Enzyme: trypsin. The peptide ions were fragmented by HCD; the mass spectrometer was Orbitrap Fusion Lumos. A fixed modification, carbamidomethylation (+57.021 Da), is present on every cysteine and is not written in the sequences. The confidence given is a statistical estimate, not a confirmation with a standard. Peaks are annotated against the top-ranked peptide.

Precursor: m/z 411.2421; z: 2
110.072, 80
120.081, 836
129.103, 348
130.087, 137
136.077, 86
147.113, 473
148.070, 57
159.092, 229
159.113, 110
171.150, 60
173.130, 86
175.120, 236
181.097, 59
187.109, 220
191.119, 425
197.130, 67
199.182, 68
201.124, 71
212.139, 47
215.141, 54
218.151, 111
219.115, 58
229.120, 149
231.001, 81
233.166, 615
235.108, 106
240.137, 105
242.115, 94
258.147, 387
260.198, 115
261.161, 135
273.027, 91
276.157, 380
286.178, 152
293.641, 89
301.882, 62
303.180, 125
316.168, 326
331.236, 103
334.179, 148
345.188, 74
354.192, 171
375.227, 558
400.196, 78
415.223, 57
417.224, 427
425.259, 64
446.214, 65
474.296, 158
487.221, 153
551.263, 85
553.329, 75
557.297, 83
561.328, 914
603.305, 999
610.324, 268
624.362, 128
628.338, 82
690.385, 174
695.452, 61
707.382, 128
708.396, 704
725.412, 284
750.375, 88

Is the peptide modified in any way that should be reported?
No, none to report.

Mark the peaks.
  120.08 imm. F
  129.10 y(1)-H2O
  130.09 y(1)-NH3
  147.11 y(1)
  159.11 internal-SV-CO
  187.11 internal-SV
  201.12 internal-VE-CO
  229.12 internal-VE
  233.17 a(2)
  235.11 internal-FS
  258.15 y(2)-H2O
  261.16 b(2)
  276.16 y(2)
  286.18 internal-SVV
  316.17 internal-FSV-H2O
  334.18 internal-FSV
  375.23 y(3)
  415.22 internal-SVVE
  474.30 y(4)
  561.33 y(5)
  690.39 y(6)-H2O
  708.40 y(6)

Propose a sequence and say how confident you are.
#1 IFSVVEK [confident, 99%]

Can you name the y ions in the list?
y1, y2, y3, y4, y5 and y6.

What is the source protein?
SAP domain-containing ribonucleoprotein (ccar-1, A0A0S4XR43), residues 1131 to 1137.